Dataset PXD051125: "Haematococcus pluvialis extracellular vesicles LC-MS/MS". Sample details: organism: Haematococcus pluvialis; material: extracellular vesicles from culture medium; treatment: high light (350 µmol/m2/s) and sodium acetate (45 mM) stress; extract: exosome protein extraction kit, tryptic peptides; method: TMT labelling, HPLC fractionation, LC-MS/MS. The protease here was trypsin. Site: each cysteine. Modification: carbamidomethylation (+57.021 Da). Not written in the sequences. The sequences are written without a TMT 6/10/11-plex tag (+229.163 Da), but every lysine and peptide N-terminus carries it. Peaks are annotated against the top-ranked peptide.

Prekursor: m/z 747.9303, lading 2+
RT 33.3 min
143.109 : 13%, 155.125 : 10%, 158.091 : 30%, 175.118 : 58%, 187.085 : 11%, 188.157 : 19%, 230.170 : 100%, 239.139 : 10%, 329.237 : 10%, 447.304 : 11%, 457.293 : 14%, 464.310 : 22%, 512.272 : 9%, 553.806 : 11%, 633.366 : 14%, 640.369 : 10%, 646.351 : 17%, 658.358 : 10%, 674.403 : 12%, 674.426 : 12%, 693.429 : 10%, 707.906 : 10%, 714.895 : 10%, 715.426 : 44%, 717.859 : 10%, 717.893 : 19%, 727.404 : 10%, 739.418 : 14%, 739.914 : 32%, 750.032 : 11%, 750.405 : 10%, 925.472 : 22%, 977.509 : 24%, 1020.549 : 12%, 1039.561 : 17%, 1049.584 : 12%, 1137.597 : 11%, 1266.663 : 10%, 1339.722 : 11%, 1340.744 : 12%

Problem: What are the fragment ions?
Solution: whole tag = 230.170, b(1) = 329.237, y(2) = 447.304, b(2) = 457.293, y(4) = 633.366, b(4)-H2O = 715.426, prec-NH3^2 = 739.418, y(6) = 925.472, b(6) = 977.509, y(7)-H2O = 1020.549

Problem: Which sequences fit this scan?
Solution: {"VQIYEDAAK": "99%"}

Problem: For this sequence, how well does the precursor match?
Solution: Taking 747.9320 as the calculated m/z, the error equals -2.3 ppm.

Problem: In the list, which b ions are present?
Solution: b1, b2 and b6.